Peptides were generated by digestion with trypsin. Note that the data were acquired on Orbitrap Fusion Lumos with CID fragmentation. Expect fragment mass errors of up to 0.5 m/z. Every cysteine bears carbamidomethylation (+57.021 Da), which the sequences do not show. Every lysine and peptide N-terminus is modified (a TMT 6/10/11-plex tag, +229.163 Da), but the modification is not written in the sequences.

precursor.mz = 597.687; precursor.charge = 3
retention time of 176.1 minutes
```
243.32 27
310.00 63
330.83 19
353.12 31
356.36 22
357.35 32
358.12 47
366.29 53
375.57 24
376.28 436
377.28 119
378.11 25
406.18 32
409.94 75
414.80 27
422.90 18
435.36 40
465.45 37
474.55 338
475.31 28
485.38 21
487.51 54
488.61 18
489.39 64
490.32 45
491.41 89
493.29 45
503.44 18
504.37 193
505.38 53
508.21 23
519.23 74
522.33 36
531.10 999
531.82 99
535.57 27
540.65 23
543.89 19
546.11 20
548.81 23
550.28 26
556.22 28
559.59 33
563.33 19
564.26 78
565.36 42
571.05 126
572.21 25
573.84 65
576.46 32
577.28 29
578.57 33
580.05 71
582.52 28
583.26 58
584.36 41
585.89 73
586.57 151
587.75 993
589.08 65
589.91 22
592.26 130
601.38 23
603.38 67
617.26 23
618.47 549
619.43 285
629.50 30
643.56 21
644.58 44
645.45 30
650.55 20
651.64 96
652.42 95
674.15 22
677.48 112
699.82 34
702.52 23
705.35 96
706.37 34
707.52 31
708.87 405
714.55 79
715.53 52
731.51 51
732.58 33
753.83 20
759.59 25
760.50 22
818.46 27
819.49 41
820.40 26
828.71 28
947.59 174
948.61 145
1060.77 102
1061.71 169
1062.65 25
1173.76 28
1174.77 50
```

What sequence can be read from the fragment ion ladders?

The neutral mass calculated from the precursor m/z 597.687 and charge 3+ is 1790.039 Da.

The y ions, taken from the C-terminus, build up from water plus a proton (19.018):
y1 376.28: +357.26 = K(+229.16)
y2 504.37: +128.09 = Q
y3 618.47: +114.10 = N
y4 731.51: +113.04 = L/I
End of the y ladder to MH+: 1059.54 = residues not identified by this step

b fragments, read from the N-terminus, starting with one proton (1.007):
b? 592.26: +591.25 = residues not identified by this step
b? 705.35: +113.09 = L/I
b? 818.46: +113.11 = L/I
b? 947.59: +129.13 = E
b? 1060.77: +113.18 = L/I
b? 1173.76: +112.99 = L/I
Delta (MH+ - H2O - last b): 599.28 = residues not identified by this step

From these steps alone: [591.25]LLELLNQK. Leu and Ile weigh the same, so both are written L.

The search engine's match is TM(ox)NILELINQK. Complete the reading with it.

591.25 = (tmt)-TM(ox)N (calculated 591.289)
Peptide mass: 1790.038 Da (calculated).

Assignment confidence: confident
Ion assignments: 376.28 is y1 | 377.28 is y1 isotope | 474.55 is b6++ | 504.37 is y2 | 505.38 is y2 isotope | 531.10 is b7++ | 587.75 is b8++ | 592.26 is b3 | 618.47 is y3 | 619.43 is y3 isotope | 677.48 is a4 | 705.35 is b4 | 706.37 is b4 isotope | 708.87 is b10++ | 731.51 is y4 | 818.46 is b5 | 947.59 is b6 | 1060.77 is b7 | 1173.76 is b8